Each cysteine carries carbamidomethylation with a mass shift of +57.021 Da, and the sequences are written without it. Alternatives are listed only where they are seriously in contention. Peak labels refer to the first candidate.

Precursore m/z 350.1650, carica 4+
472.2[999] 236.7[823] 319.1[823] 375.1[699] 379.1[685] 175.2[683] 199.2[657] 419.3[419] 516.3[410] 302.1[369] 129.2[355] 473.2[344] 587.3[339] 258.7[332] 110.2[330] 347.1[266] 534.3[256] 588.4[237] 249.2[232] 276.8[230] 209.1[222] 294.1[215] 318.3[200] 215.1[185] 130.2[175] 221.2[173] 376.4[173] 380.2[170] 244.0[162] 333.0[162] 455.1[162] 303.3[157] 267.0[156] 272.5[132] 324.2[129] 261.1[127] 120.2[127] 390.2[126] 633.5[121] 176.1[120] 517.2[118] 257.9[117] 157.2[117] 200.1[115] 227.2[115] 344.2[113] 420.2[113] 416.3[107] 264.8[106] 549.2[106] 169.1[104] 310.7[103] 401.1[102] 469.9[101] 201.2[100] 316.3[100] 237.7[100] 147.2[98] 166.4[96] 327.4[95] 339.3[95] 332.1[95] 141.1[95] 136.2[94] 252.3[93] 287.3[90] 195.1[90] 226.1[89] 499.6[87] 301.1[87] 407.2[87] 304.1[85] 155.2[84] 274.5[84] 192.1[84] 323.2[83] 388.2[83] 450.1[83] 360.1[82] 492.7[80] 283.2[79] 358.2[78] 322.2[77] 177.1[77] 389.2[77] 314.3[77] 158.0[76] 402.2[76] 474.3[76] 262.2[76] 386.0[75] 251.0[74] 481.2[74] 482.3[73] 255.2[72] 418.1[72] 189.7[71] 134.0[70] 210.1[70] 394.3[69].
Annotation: y1 = 175.2; y2 = 322.2; y3 = 379.1; y4 = 516.3; y4++ = 258.7; y5 = 587.3; y8++ = 472.2; b2 = 261.1; b4 = 455.1; imm. H = 110.2; imm. F = 120.2; y3 M+1 = 380.2; y4 M+1 = 517.2
Interpretation: MEHGNEIAHGFR (99%)
Calculated mass: 1396.6306 Da; Error: +0.2 ppm; Intensity explained: 25%; Bonds covered: 7 of 11; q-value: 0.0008; Neutral mass: 1396.631 Da; Order not fixed by the main ion series: M1-E2, H3-G4, N5-I7

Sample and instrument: Biological source: Methylorubrum extorquens PA1. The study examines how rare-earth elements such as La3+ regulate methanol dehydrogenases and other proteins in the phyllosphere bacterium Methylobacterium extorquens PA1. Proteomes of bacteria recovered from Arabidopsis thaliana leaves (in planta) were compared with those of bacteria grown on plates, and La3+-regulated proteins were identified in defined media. Sample details: strain: PA1; material: bacterial cells. The protease used was trypsin. Instrument used: Orbitrap Fusion. Fragmentation used: HCD. Fragments were measured at unit resolution, so match them within 0.5 m/z.